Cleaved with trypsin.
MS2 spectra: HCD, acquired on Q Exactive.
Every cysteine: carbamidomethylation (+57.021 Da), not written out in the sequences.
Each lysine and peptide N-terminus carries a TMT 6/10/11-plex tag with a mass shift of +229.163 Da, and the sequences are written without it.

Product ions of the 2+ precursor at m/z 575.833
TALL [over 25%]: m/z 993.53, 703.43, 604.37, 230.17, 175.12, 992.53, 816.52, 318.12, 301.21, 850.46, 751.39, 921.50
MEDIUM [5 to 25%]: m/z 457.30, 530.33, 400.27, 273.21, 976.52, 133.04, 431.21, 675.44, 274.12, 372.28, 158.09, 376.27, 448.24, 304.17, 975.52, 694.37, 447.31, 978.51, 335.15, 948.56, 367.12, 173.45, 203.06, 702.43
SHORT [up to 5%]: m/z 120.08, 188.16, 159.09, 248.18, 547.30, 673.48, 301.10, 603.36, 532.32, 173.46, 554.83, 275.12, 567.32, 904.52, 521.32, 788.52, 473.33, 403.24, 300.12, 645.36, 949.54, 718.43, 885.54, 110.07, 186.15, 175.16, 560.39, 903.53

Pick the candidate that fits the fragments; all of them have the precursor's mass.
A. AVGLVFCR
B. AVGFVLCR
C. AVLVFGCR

Option B: AVGFVLCR.

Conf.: 0.99
Annotated peaks: {"F immonium": 120.08, "C(cam) immonium": 133.04, "y1-17": 158.09, "y1": 175.12, "cleaved tag": 230.17, "a1": 273.21, "int. LC": 274.12, "b1": 301.21, "int. VGF": 304.17, "y2-17": 318.12, "y2": 335.15, "a2": 372.28, "b2": 400.27, "int. VGFV": 403.24, "y3-17": 431.21, "y3": 448.24, "b3": 457.30, "y4": 547.30, "precursor-17(2+)": 567.32, "b4": 604.37, "a5": 675.44, "y5": 694.37, "b5": 703.43, "y6": 751.39, "a6": 788.52, "b6": 816.52, "y7": 850.46}